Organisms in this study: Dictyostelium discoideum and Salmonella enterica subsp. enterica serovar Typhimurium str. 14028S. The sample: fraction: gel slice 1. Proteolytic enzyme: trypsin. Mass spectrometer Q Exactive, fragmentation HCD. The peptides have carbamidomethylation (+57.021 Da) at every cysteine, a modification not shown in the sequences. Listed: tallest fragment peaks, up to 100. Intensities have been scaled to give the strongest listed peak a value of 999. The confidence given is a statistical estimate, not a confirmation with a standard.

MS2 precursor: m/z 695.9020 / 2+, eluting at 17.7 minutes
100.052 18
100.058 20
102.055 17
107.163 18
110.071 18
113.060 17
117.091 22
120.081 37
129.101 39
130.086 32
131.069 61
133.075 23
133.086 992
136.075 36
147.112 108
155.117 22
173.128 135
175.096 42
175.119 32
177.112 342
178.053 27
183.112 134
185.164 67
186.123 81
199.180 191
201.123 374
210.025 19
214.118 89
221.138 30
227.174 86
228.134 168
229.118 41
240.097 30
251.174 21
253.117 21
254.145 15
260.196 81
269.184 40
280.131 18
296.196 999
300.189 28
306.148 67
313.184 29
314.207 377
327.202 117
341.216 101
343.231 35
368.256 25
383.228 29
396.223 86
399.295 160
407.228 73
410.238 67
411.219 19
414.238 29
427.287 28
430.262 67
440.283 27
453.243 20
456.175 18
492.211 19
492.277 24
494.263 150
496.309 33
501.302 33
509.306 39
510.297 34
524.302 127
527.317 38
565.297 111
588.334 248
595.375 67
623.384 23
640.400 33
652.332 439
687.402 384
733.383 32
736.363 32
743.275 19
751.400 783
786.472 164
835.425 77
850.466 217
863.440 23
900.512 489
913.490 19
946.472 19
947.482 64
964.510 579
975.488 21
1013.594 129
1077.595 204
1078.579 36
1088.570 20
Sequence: LSLINVVSASM[Oxidation]IK
Probability correct: 0.99
Chemical formula: C61H111N15O19S
Mass error: -0.5 ppm
Share of listed intensity explained: 72%
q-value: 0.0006
Protein match: WD40 repeat-containing protein (DDB_G0293070, Q54CB5)
Protein positions: 95-107
Taxon: Dictyostelium discoideum
Neutral mass: 1389.789 Da
Order not fixed by the main ion series: L1-S2
Peak labels: 147.112 y1; 260.196 y2; 407.228 y3; 494.263 y4; 565.297 y5; 652.332 y6; 751.400 y7; 850.466 y8; 964.510 y9; 1077.595 y10; 201.123 b2; 314.207 b3; 427.287 b4; 640.400 b6; 129.101 y1-H2O; 130.086 y1-NH3; 343.231 y3-CH4SO; 430.262 y4-CH4SO; 501.302 y5-CH4SO; 588.334 y6-CH4SO; 687.402 y7-CH4SO; 733.383 y7-H2O; 786.472 y8-CH4SO; 900.512 y9-CH4SO; 947.482 y9-NH3; 1013.594 y10-CH4SO; 183.112 b2-H2O; 296.196 b3-H2O; 524.302 b5-NH3; 173.128 a2; 399.295 a4; 186.123 internal NV-CO; 199.180 internal LI-CO; 214.118 internal NV; 227.174 internal LI; 228.134 internal IN; 313.184 internal NVV; 327.202 internal INV; 341.216 internal LIN; 440.283 internal LINV